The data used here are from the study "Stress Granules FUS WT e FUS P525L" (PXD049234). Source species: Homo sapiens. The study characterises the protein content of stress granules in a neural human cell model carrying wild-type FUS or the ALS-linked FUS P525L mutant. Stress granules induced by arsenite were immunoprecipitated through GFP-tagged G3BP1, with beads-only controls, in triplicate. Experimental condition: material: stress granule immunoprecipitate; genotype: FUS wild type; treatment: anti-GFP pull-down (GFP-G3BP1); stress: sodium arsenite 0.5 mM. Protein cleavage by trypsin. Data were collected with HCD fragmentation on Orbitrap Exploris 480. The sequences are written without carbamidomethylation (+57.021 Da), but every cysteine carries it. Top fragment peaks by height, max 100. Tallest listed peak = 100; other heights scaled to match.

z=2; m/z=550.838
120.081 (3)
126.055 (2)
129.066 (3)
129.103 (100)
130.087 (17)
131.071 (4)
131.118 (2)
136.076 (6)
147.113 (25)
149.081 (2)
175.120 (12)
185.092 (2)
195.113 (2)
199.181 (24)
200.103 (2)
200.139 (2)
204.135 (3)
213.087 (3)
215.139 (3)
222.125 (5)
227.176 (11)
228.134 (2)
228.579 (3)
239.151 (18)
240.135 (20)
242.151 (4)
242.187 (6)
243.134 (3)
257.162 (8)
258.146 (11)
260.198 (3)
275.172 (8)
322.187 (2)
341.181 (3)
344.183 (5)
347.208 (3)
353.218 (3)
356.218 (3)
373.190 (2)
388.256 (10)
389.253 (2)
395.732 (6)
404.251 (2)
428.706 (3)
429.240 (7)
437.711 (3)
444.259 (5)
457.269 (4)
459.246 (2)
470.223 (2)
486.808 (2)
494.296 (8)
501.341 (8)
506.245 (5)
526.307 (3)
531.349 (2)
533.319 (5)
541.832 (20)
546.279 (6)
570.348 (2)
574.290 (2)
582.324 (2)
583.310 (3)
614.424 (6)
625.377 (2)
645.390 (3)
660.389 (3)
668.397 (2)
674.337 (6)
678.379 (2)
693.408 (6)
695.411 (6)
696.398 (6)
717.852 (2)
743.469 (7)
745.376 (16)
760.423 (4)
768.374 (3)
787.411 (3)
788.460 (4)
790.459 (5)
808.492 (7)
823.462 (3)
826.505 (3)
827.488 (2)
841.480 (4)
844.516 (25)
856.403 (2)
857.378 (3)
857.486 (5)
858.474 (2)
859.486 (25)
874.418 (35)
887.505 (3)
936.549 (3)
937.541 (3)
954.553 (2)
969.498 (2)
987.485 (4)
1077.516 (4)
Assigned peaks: 147.113 y1, 275.172 y2, 388.256 y3, 501.341 y4, 614.424 y5, 743.469 y6, 844.516 y7, 486.808 y8^2, 257.162 b2, 826.505 b7, 129.103 y1-H2O, 130.087 y1-NH3, 258.146 y2-NH3, 827.488 y7-NH3, 239.151 b2-H2O, 240.135 b2-NH3, 341.181 b3-NH3, 470.223 b4-NH3, 582.324 b5-H2O, 583.310 b5-NH3, 695.411 b6-H2O, 696.398 b6-NH3, 808.492 b7-H2O, 936.549 b8-H2O, 937.541 b8-NH3, 541.832 prec-H2O^2, 344.183 int TEL, 356.218 int ELL, 457.269 int TELL
Candidate peptides:
#1 QKTELLLQK (99%)
Formula: C49H89N13O15; Calculated mass: 1099.6601 Da; Matched intensity: 50%; Backbone bonds with an ion: 8 of 8; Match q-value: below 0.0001; Protein's organism: Homo sapiens; Precursor neutral mass: 1099.661 Da; Stretches of unproven order: none